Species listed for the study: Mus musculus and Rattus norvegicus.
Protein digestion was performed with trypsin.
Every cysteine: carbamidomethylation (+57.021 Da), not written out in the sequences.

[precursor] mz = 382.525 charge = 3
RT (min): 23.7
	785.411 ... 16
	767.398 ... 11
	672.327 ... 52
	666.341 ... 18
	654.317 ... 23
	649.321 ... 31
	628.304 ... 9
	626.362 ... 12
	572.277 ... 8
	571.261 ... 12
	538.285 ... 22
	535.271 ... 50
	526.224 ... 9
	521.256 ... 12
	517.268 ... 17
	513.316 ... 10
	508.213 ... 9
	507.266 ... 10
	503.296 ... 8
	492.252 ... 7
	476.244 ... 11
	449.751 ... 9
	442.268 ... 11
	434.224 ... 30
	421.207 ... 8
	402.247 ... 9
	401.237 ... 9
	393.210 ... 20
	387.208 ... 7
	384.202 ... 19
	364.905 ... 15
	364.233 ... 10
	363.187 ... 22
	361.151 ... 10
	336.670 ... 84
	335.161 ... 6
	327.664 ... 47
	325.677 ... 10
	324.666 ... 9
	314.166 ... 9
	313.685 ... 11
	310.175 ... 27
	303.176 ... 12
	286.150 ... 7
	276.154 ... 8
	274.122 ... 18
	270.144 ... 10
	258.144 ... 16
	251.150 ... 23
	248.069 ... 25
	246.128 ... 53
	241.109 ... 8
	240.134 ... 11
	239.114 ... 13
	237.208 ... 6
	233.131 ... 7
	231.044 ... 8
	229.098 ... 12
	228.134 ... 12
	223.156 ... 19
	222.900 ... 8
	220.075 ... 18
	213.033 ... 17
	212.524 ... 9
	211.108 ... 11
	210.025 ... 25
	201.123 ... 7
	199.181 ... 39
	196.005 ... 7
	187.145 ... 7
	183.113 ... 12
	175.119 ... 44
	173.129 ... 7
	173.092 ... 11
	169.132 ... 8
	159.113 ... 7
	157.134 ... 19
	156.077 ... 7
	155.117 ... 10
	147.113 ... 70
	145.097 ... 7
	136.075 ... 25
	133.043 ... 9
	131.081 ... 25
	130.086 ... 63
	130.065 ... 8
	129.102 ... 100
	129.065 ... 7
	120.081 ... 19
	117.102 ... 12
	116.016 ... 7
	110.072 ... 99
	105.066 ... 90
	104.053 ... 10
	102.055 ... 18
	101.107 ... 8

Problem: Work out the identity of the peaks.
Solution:
y1 147.113
y2 276.154
y3 363.187
y4 434.224
y5 535.271
y6 672.327
y6²⁺ 336.670
y7 785.411
y7²⁺ 393.210
y8²⁺ 449.751
b2 248.069
b3 361.151
y1-H2O 129.102
y1-NH3 130.086
y2-H2O 258.144
y3-H2O²⁺ 173.092
y6-H2O 654.317
y6-H2O²⁺ 327.664
y7-H2O 767.398
y7-H2O²⁺ 384.202
y9-NH3²⁺ 521.256
a2 220.075
int. LIH 364.233
int. CLI 387.208
imm. K 101.107
imm. E 102.055
imm. H 110.072
imm. C(cam) 133.043

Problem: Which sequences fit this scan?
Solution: SCLIHTASEK
Confidence in the match: confident

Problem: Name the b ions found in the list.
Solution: b2 and b3.